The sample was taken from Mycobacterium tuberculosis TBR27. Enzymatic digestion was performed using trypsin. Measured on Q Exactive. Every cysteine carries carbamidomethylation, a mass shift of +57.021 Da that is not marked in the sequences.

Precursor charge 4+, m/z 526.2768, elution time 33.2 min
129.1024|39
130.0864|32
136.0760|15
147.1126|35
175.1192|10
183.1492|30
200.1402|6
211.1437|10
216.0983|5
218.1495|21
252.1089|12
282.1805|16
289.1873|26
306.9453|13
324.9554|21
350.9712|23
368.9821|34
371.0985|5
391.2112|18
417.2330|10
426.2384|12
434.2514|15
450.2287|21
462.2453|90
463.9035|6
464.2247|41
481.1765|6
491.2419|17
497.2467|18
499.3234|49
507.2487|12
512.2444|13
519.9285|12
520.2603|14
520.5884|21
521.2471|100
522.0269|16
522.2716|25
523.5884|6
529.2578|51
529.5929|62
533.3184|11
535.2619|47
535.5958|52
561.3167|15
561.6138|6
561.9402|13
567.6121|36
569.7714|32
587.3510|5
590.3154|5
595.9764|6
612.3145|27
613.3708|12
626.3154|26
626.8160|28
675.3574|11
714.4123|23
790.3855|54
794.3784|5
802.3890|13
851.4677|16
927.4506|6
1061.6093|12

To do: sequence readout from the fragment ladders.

The neutral mass of the precursor (m/z 526.2768, 4+) is 2101.078 Da.

y series, reading in from the C-terminus, initial value water plus a proton (19.018):
y1 147.1126: +128.0948 = K
y2 218.1495: +71.0369 = A
y3 289.1873: +71.0378 = A
y5 499.3234: +210.1361 = perhaps L/I + P (order unknown)
y6 613.3708: +114.0474 = N
y7 714.4123: +101.0415 = T
y8 851.4677: +137.0554 = H
y10 1061.6093: +210.1416 = perhaps L/I + P (order unknown)
MH+ exceeds the last y ion by 1040.48, corresponding to a gap, left open

For the b series, read from the N-terminus and start from a proton (1.007):
b 391.2112: +390.2039 = a gap, left open
b 462.2453: +71.0341 = A
b 561.3167: +99.0714 = V
b 675.3574: +114.0407 = tentatively N, or G + G
b 790.3855: +115.0281 = D
b 927.4506: +137.0651 = H

Across the two ladders, b 927.4506 to the complement of y 1061.6093: 114.03 = N

What the steps support is (390.2039 Da)AV(114.0407 Da)DHN(210.1416 Da)HTN(210.1361 Da)AAK; they leave the rest open.

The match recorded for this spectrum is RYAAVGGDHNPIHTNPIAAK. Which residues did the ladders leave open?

- RYA: calculated 390.202, observed 390.2039
- GG: calculated 114.043, observed 114.0407
- PI: calculated 210.137, observed 210.1416
- PI: calculated 210.137, observed 210.1361
The peptide's calculated mass is 2101.082 Da.

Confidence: 99%
Marked peaks:
ion	m/z
y1-18	129.1024
y1-17	130.0864
immonium Y	136.0760
y1	147.1126
internal PI-28	183.1492
y2-18	200.1402
internal PI	211.1437
internal TN	216.0983
y2	218.1495
internal HN	252.1089
internal PIA	282.1805
y3	289.1873
b3	391.2112
y8-18^2+	417.2330
y8^2+	426.2384
a4	434.2514
b4	462.2453
b9^2+	464.2247
b14^3+	497.2467
y5	499.3234
b10-18^2+	512.2444
b10^2+	521.2471
parent-17^4+	522.0269
parent-17^4+ M+1	522.2716
a5	533.3184
b15^3+	535.2619
b15^3+ M+1	535.5958
b5	561.3167
b16^3+	567.6121
b11^2+	569.7714
y6	613.3708
b12^2+	626.3154
b12^2+ M+1	626.8160
b7	675.3574
y7	714.4123
b8	790.3855
b15^2+	802.3890
y8	851.4677
b9	927.4506
y10	1061.6093